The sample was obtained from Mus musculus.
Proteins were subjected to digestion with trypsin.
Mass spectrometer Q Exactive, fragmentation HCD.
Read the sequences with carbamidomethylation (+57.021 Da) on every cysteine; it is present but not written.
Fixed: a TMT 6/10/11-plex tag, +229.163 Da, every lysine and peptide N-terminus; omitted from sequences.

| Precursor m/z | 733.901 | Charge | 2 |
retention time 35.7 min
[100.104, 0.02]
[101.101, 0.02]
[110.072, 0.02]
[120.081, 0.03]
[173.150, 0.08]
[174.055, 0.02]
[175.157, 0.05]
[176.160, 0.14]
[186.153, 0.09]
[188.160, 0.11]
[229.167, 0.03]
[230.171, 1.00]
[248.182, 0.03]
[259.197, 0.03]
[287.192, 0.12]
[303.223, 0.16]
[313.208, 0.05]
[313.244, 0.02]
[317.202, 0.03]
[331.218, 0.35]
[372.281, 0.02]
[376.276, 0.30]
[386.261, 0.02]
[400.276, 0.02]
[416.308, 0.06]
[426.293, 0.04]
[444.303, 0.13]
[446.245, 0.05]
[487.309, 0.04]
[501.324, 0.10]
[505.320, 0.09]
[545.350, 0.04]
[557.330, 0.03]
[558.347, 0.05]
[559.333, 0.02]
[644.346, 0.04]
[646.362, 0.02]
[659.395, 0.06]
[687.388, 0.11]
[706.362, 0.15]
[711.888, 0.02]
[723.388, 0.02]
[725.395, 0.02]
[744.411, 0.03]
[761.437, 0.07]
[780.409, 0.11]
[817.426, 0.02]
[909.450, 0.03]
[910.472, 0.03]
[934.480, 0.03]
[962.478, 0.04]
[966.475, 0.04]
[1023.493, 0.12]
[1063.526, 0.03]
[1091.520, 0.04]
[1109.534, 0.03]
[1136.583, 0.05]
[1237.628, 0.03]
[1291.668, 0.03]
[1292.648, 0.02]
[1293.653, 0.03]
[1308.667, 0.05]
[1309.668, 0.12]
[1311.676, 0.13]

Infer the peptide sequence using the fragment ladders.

The precursor at m/z 733.901 with charge 2+ has a neutral mass of 1465.787 Da.

From a start of water plus a proton (19.018), the y ions read from the C-terminal end:
y1 376.276: +357.258 = K(+229.16)
y2 505.320: +129.044 = E
y? 723.388: +218.068 = possibly A + M(+15.99), or M + S (order not shown)
y? 780.409: +57.021 = G
y? 909.450: +129.041 = E
y? 966.475: +57.025 = G
y? 1023.493: +57.018 = G
y? 1136.583: +113.090 = L/I
From the final y ion to the whole peptide (MH+): 330.21 = T with the terminal +229.16

Beginning at a proton (1.007), read the b ions from the N-terminus:
b1 331.218: +330.211 = T with the terminal +229.16
b2 444.303: +113.085 = L/I
b3 501.324: +57.021 = G
b4 558.347: +57.023 = G
b5 687.388: +129.041 = E
b6 744.411: +57.023 = G
b? 962.478: +218.067 = possibly A + M(+15.99), or M + S (order not shown)
b? 1091.520: +129.042 = E
Step from the final b ion to the whole peptide (MH+ - H2O): 357.26 = K(+229.16)

What the steps support is TLGGEG(218.067 Da)EK; they leave the rest open. L stands for leucine or isoleucine, which have the same mass.

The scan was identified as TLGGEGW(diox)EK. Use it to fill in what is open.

W(diox) weighs 218.069, for the gap of 218.067.
Calculated mass 1465.782 Da; observed 1465.787 Da.

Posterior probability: 90%
Labelled peaks: {"230.171": "cleaved tag", "303.223": "a1", "331.218": "b1", "376.276": "y1", "416.308": "a2", "426.293": "b2-18", "444.303": "b2", "487.309": "y2-18", "501.324": "b3", "505.320": "y2", "558.347": "b4", "659.395": "a5", "687.388": "b5", "706.362": "y3-17", "723.388": "y3", "744.411": "b6", "780.409": "y4", "909.450": "y5", "934.480": "a7", "962.478": "b7", "966.475": "y6", "1023.493": "y7", "1063.526": "a8", "1091.520": "b8", "1136.583": "y8"}